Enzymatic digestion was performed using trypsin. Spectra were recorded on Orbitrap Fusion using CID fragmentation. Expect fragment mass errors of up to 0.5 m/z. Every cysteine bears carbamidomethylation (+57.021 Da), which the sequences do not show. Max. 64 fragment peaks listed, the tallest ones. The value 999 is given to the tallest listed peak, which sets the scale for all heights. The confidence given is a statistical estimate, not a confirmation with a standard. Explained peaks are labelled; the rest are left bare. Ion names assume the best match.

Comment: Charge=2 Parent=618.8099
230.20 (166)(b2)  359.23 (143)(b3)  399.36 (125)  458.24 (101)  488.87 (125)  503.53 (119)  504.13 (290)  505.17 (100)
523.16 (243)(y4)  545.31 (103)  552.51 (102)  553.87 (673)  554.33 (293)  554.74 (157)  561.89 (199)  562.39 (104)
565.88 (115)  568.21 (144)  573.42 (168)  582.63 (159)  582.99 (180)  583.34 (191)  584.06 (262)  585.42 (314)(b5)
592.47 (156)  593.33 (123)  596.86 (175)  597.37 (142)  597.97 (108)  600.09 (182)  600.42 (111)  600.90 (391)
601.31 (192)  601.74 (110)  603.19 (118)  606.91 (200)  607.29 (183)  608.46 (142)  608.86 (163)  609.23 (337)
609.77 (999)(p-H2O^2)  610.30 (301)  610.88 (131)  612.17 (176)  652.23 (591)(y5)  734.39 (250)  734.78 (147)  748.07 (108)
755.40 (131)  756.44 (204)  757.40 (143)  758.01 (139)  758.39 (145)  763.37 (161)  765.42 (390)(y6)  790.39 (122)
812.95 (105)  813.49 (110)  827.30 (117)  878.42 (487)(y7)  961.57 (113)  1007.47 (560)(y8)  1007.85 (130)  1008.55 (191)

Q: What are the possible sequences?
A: TKELLECMGR (very strong)

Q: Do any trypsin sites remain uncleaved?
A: 1 missed, following K2.